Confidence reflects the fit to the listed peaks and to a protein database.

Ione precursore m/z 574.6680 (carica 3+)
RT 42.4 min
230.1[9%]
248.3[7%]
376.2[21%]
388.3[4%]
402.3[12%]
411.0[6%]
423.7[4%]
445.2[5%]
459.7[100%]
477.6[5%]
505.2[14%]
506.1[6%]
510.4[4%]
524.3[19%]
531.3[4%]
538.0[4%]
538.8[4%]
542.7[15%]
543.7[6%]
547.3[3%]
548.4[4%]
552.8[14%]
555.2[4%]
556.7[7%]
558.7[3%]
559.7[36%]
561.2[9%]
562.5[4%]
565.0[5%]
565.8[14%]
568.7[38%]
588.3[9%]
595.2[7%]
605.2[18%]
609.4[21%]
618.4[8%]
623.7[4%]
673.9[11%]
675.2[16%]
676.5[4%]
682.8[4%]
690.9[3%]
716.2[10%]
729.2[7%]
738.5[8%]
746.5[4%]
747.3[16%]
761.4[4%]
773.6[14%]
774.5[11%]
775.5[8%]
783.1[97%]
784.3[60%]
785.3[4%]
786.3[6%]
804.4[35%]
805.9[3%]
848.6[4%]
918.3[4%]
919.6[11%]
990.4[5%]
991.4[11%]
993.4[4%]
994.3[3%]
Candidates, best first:
#1 [TMT6plex]-K[TMT6plex]SEDEGIEK[TMT6plex] | likely, 80%
#2 [TMT6plex]-K[TMT6plex]SEDEGLEK[TMT6plex] | unlikely, 20%
Mass alone cannot separate the I and L versions.
Precursor neutral mass: 1720.982 Da
Fragment annotation, assuming the first:
  376.2 y(1)
  505.2 y(2)
  618.4 y(3)
  675.2 y(4)
  804.4 y(5)
  919.6 y(6)
  402.3 b(3)^2+
  459.7 b(4)^2+
  524.3 b(5)^2+
  552.8 b(6)^2+
  609.4 b(7)^2+
  673.9 b(8)^2+
  506.1 y(2) 13C

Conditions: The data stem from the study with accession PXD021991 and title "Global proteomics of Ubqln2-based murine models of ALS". The study's record names Homo sapiens and Mus musculus. Experimental condition: material: hippocampus; tmt channels: Ubqln2 knockout and wild type littermates mixed; method: TMT10-plex SPS-MS3, Orbitrap Fusion; fraction: 12. Proteolysis was carried out with trypsin. Precursors were fragmented using CID. Fragment m/z values are accurate only to about 0.5.